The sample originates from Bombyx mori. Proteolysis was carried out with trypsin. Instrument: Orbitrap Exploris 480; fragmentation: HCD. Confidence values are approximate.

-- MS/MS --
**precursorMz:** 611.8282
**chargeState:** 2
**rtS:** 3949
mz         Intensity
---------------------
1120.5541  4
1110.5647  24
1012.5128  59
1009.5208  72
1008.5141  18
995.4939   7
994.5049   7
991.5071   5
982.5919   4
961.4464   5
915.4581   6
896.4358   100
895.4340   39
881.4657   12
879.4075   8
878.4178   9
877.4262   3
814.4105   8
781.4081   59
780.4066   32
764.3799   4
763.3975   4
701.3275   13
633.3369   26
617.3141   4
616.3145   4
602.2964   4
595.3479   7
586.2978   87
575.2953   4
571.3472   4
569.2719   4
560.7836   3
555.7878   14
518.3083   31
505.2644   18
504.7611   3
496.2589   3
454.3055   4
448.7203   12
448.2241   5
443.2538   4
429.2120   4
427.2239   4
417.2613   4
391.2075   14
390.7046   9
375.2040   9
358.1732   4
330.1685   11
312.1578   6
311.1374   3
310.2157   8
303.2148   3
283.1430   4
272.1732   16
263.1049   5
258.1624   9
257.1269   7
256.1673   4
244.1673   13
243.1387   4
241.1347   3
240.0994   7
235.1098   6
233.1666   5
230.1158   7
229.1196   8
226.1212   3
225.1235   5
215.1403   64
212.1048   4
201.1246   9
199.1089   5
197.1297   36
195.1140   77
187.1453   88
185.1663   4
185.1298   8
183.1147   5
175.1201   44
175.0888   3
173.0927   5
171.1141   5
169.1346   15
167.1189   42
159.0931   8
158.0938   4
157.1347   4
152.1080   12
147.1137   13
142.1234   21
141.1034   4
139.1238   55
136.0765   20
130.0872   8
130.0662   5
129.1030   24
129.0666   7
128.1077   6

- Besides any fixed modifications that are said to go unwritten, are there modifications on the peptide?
  None.

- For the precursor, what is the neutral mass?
  1221.642 Da [(m/z − 1.00728) × 2].

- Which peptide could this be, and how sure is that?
  LTLDFDTNKR, secure, 99%

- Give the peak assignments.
  y1-NH3 = 158.0938; y1 = 175.1201; a2 = 187.1453; b2-H2O = 197.1297; b2 = 215.1403; y2 = 303.2148; b3-H2O = 310.2157; internal TLD-H2O = 312.1578; internal TLD = 330.1685; y6++ = 390.7046; y3 = 417.2613; b4 = 443.2538; y7++ = 448.2241; y8++ = 504.7611; y4 = 518.3083; y5-NH3 = 616.3145; y5 = 633.3369; y6 = 780.4066; y7-H2O = 877.4262; y7 = 895.4340; y8 = 1008.5141

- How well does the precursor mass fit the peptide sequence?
  Error in ppm: +5.3 (calculated m/z 611.8250).

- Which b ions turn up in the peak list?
  b2 and b4.

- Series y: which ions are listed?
  y1, y2, y3, y4, y5, y6, y7 and y8.